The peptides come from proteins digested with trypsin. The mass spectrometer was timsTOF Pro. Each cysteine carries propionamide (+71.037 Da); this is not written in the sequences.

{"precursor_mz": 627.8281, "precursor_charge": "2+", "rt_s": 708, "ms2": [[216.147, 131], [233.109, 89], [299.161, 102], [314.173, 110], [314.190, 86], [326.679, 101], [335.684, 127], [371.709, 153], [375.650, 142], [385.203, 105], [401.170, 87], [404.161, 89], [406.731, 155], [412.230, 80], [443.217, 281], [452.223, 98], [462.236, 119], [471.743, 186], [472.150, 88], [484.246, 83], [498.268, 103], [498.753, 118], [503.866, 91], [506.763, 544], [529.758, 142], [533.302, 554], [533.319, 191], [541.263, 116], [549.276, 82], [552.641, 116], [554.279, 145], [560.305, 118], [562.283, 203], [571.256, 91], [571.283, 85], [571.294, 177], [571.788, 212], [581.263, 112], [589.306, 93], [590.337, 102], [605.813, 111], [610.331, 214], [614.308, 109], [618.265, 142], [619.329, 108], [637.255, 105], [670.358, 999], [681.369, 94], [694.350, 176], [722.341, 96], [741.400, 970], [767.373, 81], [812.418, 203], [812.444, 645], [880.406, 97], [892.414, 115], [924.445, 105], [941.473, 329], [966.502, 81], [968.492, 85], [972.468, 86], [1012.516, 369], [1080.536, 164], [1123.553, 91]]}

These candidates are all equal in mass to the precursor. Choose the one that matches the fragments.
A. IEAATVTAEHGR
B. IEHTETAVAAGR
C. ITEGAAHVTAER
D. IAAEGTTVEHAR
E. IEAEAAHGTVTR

Answer: E
Matched b and y fragment ions: 7 for A, 4 for B, 2 for C, 3 for D and 14 for E.

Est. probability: 0.99
Annotated peaks: 533.302 -> y5, 670.358 -> y6, 335.684 -> y6(2+), 741.400 -> y7, 812.444 -> y8, 941.473 -> y9, 1012.516 -> y10, 506.763 -> y10(2+), 571.283 -> y11(2+), 314.173 -> b3, 443.217 -> b4, 722.341 -> b7, 880.406 -> b9, 1080.536 -> b11, 326.679 -> y6-H2O(2+), 924.445 -> y9-NH3, 462.236 -> y9-H2O(2+), 1123.553 -> y11-H2O, 562.283 -> y11-H2O(2+), 694.350 -> a7